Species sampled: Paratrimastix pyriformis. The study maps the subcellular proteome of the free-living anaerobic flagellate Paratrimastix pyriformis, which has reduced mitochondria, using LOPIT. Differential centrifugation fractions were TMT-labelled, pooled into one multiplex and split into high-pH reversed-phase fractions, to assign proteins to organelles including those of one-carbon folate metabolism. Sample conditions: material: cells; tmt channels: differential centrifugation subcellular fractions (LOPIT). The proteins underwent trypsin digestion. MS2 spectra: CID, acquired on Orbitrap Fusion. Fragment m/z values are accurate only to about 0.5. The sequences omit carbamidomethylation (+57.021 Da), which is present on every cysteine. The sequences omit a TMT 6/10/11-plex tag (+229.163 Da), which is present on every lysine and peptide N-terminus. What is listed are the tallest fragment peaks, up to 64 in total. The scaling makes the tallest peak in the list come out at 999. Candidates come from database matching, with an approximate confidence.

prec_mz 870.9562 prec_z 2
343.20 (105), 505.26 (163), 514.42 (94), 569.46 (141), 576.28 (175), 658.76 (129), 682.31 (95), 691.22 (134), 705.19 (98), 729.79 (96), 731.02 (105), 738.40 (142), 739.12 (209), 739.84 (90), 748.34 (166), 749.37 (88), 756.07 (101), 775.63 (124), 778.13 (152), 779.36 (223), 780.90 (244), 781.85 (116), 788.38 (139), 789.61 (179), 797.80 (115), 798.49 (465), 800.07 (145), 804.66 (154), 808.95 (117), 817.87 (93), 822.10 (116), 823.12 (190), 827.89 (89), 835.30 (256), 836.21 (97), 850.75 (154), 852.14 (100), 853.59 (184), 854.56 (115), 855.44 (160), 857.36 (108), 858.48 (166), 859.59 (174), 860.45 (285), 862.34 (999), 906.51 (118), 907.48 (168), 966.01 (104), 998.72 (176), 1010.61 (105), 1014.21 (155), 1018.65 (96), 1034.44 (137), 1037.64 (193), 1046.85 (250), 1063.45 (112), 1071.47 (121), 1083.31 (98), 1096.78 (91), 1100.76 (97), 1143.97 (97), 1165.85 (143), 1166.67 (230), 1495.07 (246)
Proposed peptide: SVLETFMQAGSLTQ
Certainty: 60%
Next best: nothing close
Measured neutral mass: 1739.898 Da
Assigned peaks:
505.26: y5
576.28: y6
835.30: y8
1083.31: y10
906.51: b6
1037.64: b7
343.20: y3-H2O
862.34: precursor-H2O^2
836.21: y8 M+1